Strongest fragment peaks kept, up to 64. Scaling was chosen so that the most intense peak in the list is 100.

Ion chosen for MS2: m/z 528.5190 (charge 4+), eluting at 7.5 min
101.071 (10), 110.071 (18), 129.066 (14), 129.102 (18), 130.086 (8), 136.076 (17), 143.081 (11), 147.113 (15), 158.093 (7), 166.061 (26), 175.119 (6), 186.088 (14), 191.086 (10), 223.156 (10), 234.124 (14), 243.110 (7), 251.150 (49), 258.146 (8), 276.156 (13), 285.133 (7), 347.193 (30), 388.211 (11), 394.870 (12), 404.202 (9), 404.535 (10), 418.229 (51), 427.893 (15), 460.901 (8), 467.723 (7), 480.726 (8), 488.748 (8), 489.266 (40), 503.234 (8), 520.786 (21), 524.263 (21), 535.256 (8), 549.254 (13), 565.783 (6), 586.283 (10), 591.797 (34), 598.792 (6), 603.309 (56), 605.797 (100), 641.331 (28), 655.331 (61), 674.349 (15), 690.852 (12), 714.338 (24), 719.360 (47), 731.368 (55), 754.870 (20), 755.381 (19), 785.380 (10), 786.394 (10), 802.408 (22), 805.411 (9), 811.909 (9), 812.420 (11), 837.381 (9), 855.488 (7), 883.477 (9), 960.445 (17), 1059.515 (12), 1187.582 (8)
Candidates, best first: {"IHHDKHHAAYVAGANAAAEK": "very high"}
PTMs: none; Formula: C92H139N31O27; Calculated mass: 2110.0457 Da; Source protein: Superoxide dismutase (Amuc_1592, B2ULM5); Protein positions: 40-59; Taxon: Akkermansia muciniphila
Assignments: y1 (147.113) | y2 (276.156) | y3 (347.193) | y4 (418.229) | y5 (489.266) | y6 (603.309) | y7 (674.349) | y8 (731.368) | y9 (802.408) | b2 (251.150) | b3 (388.211) | b4 (503.234) | b8++ (488.748) | b9++ (524.263) | b10++ (605.797) | b10+++ (404.202) | b11++ (655.331) | b12++ (690.852) | b12+++ (460.901) | b13++ (719.360) | b14++ (754.870) | b15++ (811.909) | y1-H2O (129.102) | y1-NH3 (130.086) | y2-H2O (258.146) | y6-NH3 (586.283) | y8-NH3 (714.338) | y9-NH3 (785.380) | a2 (223.156) | int. AG-CO (101.071) | int. AG (129.066) | int. AA (143.081) | int. AN-CO (158.093) | int. AN (186.088) | int. GAN (243.110) | imm(H) (110.071) | imm(Y) (136.076) | b10+++ isotope (404.535)

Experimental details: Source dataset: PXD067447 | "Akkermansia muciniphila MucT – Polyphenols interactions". Biological source: Akkermansia muciniphila ATCC BAA-835. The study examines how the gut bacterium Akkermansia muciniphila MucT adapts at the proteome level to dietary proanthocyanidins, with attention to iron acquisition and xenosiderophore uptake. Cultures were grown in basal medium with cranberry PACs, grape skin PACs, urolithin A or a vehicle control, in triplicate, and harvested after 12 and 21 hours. Recorded for this sample: strain: MucT (ATCC BAA-835); material: cells; medium: basal medium; treatment: vehicle control; time: 21 h. Proteolysis was carried out with trypsin. Instrument = Orbitrap Exploris 480; fragmentation = HCD.